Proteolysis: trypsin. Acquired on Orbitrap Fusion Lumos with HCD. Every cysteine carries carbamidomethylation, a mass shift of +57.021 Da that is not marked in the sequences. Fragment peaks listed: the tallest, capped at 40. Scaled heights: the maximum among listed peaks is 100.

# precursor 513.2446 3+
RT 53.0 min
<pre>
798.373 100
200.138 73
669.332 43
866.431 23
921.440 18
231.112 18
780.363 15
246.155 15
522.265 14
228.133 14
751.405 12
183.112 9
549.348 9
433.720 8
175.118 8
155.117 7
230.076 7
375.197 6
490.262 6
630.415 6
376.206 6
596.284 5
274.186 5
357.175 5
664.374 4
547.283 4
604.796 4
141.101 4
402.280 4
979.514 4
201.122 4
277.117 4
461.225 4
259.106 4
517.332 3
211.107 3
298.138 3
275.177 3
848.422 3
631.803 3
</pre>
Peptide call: [-18.0106]-EFADNLDSDFKVR
Assignment confidence: fair
Neutral mass: 1536.712 Da
Marked peaks: {"175.118": "y1", "231.112": "a2", "259.106": "b2", "274.186": "y2", "275.177": "y4 2+", "376.206": "y6 2+", "402.280": "y3", "433.720": "y7 2+", "490.262": "y8 2+", "547.283": "y9 2+", "549.348": "y4", "596.284": "y10-NH3 2+", "604.796": "y10 2+", "631.803": "y11-NH3 2+", "664.374": "y5", "751.405": "y6", "848.422": "y7-H2O", "866.431": "y7", "979.514": "y8"}